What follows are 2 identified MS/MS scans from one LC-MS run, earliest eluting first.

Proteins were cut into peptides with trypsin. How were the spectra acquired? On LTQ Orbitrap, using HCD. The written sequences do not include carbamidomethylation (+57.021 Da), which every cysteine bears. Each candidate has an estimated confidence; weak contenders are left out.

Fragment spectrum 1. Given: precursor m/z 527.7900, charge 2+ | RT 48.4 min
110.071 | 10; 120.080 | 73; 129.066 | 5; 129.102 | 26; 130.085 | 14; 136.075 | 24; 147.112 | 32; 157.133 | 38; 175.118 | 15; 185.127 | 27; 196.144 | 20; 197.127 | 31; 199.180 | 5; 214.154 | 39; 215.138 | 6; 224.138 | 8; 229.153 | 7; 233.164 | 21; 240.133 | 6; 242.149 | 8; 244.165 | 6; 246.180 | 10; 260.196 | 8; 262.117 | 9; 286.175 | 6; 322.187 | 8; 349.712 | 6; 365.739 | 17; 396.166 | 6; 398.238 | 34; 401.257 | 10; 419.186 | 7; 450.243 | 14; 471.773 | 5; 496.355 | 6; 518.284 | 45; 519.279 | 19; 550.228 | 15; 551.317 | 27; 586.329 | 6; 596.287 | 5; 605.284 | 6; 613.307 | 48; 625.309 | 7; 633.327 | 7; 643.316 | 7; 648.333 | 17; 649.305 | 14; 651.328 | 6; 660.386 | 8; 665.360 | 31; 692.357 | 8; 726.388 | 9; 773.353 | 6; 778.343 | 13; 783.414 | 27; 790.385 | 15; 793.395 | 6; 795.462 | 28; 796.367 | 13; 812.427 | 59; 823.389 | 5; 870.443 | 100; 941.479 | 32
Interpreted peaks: {"y7": 870.44, "imm F": 120.08, "y4": 613.31, "a2": 157.13, "y8": 941.48, "y6": 783.41, "b2": 185.13, "imm Y": 136.08, "y1": 175.12, "y3": 450.24, "y5": 726.39, "y2": 322.19, "a3": 244.17}
Best match: LASGLYQFR - 99%
Precursor error: +4.5 ppm; Share of listed intensity explained: 36%; Bond coverage: 8 of 8; Observed mass: 1053.565 Da

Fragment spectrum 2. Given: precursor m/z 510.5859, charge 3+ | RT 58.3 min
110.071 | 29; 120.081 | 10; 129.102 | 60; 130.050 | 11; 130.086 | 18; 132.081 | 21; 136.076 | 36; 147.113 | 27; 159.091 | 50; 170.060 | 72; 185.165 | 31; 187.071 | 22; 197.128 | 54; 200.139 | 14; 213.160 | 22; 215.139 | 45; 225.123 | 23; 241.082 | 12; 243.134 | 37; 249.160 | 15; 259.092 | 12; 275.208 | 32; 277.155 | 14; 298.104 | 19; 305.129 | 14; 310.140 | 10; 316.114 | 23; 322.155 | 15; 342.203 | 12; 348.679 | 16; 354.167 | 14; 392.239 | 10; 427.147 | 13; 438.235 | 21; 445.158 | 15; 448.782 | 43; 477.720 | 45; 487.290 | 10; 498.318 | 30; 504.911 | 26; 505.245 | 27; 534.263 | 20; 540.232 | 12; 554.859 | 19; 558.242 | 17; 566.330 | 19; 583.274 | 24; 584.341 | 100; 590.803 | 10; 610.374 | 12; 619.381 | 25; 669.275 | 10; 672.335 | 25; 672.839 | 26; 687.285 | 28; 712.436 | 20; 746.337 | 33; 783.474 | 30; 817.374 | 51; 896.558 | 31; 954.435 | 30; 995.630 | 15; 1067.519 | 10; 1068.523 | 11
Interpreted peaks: {"y1-H2O": 129.10, "y7": 817.37, "imm W": 159.09, "y8 2+": 477.72, "imm Y": 136.08, "y6": 746.34, "y8": 954.44, "imm H": 110.07, "y1": 147.11, "prec-NH3 3+ M+1": 505.25, "prec-NH3 3+": 504.91, "y11 2+ M+1": 672.84, "y11 2+": 672.34, "y5": 583.27, "y9 2+": 534.26, "y1-NH3": 130.09, "a2": 322.16, "y9 M+1": 1068.52, "y10 2+": 590.80, "y9": 1067.52}
Best match: WYIIHAYSGYEK - 99%
Precursor error: +0.5 ppm; Share of listed intensity explained: 36%; Bond coverage: 8 of 11; Observed mass: 1528.736 Da
Probable second peptide in the scan: EIEGEEIEIVLAKPPDKK (4+), giving b2 243.13, y2 275.21, y4 487.29, b5 558.24, y5 584.34, b6 687.29, y6 712.44, y7 783.47, y8 896.56, y9 995.63